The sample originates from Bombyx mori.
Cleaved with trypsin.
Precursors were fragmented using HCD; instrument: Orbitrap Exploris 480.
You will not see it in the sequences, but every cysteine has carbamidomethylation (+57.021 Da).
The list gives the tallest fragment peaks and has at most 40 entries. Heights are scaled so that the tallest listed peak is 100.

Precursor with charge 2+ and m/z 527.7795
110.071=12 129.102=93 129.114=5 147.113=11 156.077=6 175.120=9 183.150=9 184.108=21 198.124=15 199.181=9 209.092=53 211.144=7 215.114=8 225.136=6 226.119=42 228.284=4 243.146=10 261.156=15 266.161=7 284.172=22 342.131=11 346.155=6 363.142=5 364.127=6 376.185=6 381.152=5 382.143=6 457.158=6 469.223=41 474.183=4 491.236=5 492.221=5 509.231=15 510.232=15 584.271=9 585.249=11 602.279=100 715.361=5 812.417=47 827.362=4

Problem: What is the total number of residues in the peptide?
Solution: It contains 9 residues.

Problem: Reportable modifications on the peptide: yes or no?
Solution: The answer is no.

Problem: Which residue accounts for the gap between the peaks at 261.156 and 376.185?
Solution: It works out to 115.029, which fits aspartate (D) (residue mass 115.027).

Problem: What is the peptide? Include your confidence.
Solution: NKPIPEDNK
Confidence: 99%

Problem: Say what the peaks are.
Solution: 129.10 y1-H2O, 147.11 y1, 225.14 b2-H2O, 226.12 b2-NH3, 243.15 b2, 261.16 y2, 342.13 internal PED, 376.19 y3, 584.27 y5-H2O, 585.25 y5-NH3, 602.28 y5, 715.36 y6, 812.42 y7